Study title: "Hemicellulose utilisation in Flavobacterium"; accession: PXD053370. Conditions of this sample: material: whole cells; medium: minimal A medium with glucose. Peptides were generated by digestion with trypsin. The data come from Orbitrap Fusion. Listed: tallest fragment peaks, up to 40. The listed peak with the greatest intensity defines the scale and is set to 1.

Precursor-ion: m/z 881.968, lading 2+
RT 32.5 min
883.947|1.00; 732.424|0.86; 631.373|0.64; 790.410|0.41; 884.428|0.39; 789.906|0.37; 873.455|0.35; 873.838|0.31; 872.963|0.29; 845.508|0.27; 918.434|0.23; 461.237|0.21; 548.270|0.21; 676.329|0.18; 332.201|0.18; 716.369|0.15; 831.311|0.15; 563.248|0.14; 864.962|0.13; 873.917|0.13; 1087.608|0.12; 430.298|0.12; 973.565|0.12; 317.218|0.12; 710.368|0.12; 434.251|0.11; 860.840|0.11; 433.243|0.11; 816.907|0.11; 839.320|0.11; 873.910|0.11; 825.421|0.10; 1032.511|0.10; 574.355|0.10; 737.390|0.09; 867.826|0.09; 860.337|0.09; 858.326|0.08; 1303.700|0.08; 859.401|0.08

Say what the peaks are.
317.218 is y_3 +AVK | 430.298 is y_4 +I | 574.355 is y_6 +GS | 631.373 is y_7 +G | 732.424 is y_8 +T | 845.508 is y_9 +I | 973.565 is y_10 +Q | 1087.608 is y_11 +N | 716.369 is y_15(2+) | 789.906 is y_16(2+) +F | 825.421 is y_17(2+) +A | 332.201 is b_3 +IAF | 461.237 is b_4 +E | 548.270 is b_5 +S | 676.329 is b_7 +GA | 918.434 is b_9 +NQ | 816.907 is y_17-NH3(2+) | 433.243 is a_4 | 872.963 is prec-H2O(2+) | 873.455 is prec-NH3(2+) | 790.410 is y_16(2+) isotope

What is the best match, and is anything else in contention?
IAFESGANQITGGSIAVK (99%)

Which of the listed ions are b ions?
b3, b4, b5, b7 and b9.